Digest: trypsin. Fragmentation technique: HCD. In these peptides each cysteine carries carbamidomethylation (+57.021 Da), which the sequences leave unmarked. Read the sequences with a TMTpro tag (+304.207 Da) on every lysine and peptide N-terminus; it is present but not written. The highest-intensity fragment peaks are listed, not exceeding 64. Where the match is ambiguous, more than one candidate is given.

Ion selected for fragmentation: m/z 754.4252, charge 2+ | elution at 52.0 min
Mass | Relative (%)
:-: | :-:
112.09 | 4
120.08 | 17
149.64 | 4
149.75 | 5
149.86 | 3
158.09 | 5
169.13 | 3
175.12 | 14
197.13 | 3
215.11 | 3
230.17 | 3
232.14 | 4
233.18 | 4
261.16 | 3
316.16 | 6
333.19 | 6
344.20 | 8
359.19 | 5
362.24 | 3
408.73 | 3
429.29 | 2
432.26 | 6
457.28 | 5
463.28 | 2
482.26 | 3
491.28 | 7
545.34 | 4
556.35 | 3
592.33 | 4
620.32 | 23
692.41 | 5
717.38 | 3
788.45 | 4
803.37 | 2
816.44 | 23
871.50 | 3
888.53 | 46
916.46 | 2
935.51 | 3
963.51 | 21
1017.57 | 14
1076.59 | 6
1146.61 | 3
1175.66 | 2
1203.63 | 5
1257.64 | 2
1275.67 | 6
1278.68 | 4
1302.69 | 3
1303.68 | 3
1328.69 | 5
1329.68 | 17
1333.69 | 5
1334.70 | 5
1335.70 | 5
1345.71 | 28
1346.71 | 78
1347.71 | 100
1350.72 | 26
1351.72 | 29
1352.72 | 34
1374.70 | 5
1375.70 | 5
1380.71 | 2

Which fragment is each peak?
175.12 y1 +R | 232.14 y2 +G | 333.19 y3 +T | 432.26 y4 +V | 545.34 y5 +I | 692.41 y6 +F | 888.53 y8 +PV | 1017.57 y9 +E | 1146.61 y10 +E | 362.24 b1 +G | 491.28 b2 +E | 620.32 b3 +E | 717.38 b4 +P | 816.44 b5 +V | 963.51 b6 +F | 1076.59 b7 +I | 1175.66 b8 +V | 158.09 y1-17 | 215.11 y2-17 | 316.16 y3-17 | 871.50 y8-17 | 463.28 a2 | 592.33 a3 | 788.45 a5 | 935.51 a6 | 344.20 internal-PVF | 457.28 internal-PVFI | 556.35 internal-PVFIV | 112.09 imm R-17 | 120.08 imm F

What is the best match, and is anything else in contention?
1) GEEPVFIVTGR 99%

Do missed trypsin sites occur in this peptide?
None.